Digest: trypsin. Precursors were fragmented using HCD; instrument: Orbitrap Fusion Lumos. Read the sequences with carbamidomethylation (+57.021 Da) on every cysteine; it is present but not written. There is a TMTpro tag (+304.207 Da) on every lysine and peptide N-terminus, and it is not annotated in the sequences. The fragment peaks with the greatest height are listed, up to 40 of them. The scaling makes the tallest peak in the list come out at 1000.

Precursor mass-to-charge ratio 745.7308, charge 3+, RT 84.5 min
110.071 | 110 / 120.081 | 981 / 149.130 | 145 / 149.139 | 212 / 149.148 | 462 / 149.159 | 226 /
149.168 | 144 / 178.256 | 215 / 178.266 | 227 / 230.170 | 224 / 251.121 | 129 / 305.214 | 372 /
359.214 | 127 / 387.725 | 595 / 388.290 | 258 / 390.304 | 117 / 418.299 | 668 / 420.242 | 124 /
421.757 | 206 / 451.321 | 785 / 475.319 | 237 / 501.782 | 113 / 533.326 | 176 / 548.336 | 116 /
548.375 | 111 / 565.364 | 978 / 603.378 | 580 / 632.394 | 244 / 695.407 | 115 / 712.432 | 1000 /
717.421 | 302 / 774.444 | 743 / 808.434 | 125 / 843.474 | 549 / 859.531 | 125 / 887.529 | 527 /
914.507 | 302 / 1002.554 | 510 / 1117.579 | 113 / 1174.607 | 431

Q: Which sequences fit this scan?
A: LGQNGLDN(deam)GFAMFNK
Estimated confidence: very strong

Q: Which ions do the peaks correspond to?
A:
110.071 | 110 ? / 120.081 | 981 immonium F / 149.130 | 145 ? / 149.139 | 212 ? / 149.148 | 462 ? / 149.159 | 226 ? /
149.168 | 144 ? / 178.256 | 215 ? / 178.266 | 227 ? / 230.170 | 224 ? / 251.121 | 129 ? / 305.214 | 372 whole tag /
359.214 | 127 ? / 387.725 | 595 ? / 388.290 | 258 ? / 390.304 | 117 a1+ / 418.299 | 668 b1+ / 420.242 | 124 ? /
421.757 | 206 ? / 451.321 | 785 y1+ / 475.319 | 237 b2+ / 501.782 | 113 ? / 533.326 | 176 ? / 548.336 | 116 y2-NH3+ /
548.375 | 111 ? / 565.364 | 978 y2+ / 603.378 | 580 b3+ / 632.394 | 244 ? / 695.407 | 115 y3-NH3+ / 712.432 | 1000 y3+ /
717.421 | 302 b4+ / 774.444 | 743 b5+ / 808.434 | 125 ? / 843.474 | 549 y4+ / 859.531 | 125 a6+ / 887.529 | 527 b6+ /
914.507 | 302 y5+ / 1002.554 | 510 b7+ / 1117.579 | 113 b8+ / 1174.607 | 431 b9+

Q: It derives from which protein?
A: Peroxisomal acyl-coenzyme A oxidase 3 (Acox3, Q9EPL9), residues 251 to 265.

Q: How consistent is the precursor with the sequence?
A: We calculate m/z 745.7290, so the error is +2.5 ppm.

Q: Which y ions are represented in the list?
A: y1, y2, y3, y4 and y5.

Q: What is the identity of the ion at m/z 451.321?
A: Peak at m/z 451.321, assigned y1+: the last residue (K), charge 1+.